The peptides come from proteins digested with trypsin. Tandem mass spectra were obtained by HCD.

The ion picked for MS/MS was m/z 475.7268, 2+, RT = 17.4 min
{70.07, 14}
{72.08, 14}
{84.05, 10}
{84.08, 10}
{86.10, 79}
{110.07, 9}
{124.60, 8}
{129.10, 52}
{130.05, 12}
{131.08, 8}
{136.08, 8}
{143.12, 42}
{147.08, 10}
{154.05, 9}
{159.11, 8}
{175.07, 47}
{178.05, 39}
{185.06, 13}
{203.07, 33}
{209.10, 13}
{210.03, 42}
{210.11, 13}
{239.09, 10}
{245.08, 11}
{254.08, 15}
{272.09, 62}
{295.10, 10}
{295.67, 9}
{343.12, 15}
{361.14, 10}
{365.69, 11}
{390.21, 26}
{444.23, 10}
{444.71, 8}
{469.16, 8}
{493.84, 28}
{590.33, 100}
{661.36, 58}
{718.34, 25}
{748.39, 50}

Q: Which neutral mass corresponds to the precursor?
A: 949.439 Da, calculated as (m/z − 1.00728) × 2.

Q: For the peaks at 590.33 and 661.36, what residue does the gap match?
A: Observed 71.03, residue mass 71.04, matched to alanine (A).

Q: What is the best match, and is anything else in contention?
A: {"DSSALSSQR": "98%"}

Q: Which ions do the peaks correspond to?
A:
imm Q-NH3	84.05
imm L/I	86.10
a(2)	175.07
b(2)-H2O	185.06
b(2)	203.07
b(3)-H2O	272.09
y(5)^2	295.67
b(4)-H2O	343.12
b(4)	361.14
y(7)-H2O^2	365.69
y(3)	390.21
y(5)	590.33
y(6)	661.36
y(7)	748.39